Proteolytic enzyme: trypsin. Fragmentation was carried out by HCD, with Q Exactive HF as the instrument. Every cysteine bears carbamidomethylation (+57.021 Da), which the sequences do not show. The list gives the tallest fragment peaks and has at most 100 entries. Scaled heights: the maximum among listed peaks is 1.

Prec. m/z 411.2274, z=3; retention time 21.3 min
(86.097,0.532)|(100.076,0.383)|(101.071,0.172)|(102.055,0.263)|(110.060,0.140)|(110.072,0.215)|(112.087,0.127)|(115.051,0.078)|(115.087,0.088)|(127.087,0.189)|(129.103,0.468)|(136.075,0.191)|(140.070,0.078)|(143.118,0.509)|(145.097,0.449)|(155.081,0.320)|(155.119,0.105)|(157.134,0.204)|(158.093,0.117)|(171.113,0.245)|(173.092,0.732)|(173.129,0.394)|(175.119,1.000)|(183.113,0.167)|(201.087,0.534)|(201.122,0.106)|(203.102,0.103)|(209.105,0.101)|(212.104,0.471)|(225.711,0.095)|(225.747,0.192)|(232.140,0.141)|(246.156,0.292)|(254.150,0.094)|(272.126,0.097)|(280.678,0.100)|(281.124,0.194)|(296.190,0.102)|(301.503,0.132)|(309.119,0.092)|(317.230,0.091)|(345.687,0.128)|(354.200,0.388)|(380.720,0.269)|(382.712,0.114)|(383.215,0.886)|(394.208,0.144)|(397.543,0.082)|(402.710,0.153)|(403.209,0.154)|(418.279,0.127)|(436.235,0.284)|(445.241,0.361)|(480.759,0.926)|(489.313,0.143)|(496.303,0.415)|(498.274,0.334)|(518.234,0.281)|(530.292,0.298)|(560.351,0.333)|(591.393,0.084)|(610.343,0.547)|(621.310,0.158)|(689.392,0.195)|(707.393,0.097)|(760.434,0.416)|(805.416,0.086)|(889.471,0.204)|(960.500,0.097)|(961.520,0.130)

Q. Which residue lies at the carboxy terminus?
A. That is arginine (R).

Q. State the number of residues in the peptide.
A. A total of 12 residues.

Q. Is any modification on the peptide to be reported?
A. Yes, specifically methylation on K11.

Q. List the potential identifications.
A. ATVAEAEAATK(me)R (probable)

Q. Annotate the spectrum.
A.
175.119: y1 +R
317.230: y2 +K(me)
418.279: y3 +T
489.313: y4 +A
560.351: y5 +A
280.678: y5 2+
689.392: y6 +E
760.434: y7 +A
380.720: y7 2+
889.471: y8 +E
445.241: y8 2+
960.500: y9 +A
480.759: y9 2+
530.292: y10 2+ +V
173.092: b2 +AT
158.093: y1-NH3
436.235: y8-H2O 2+
155.081: b2-H2O
254.150: b3-H2O
145.097: a2
272.126: AEA internal
102.055: imm E
112.087: imm R-NH3

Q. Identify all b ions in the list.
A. b2.

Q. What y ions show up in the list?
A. y1, y2, y3, y4, y5, y6, y7, y8, y9 and y10.

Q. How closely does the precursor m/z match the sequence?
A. m/z calculated: 411.2262. Resulting error: +2.9 ppm.

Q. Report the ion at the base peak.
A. You are looking at y1 at m/z 175.119, which corresponds to the last residue (R), charge 1+.